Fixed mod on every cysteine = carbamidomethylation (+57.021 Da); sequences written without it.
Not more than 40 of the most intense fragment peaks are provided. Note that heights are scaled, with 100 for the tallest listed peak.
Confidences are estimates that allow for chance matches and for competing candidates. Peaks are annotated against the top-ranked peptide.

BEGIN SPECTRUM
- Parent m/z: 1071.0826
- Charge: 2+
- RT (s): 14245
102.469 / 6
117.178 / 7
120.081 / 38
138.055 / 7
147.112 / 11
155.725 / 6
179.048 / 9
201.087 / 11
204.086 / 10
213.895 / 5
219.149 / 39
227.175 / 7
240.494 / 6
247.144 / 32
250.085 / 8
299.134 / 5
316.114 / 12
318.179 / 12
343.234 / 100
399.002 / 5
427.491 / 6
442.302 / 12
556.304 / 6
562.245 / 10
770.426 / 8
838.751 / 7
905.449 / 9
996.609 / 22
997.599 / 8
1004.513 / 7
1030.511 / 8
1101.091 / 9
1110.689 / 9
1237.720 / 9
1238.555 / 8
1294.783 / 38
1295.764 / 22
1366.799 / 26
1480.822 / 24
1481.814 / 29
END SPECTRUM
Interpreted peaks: F immonium = 120.081, y1 = 147.112, int. AE = 201.087, a2 = 219.149, int. II = 227.175, b2 = 247.144, int. AED = 316.114, b3 = 318.179, y3 = 343.234, y4 = 442.302, b5 = 562.245, y7 = 770.426, y9 = 996.609, y12 = 1294.783, y14 = 1480.822, y14 isotope = 1481.814
First choice: FVAEDVDAGQIILQEAVPVK
Posterior probability: 99%
Also possible: none found
Mods: none
Share of listed intensity explained: 66%
Bonds covered: 10 of 19
Source protein: Trifunctional purine biosynthetic protein adenosine-3 (GART, P22102)
Position in protein: 945-964
Taxon: Homo sapiens
Observed mass: 2140.151 Da

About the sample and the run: The sample was sourced from Homo sapiens. Fragmentation was done with HCD.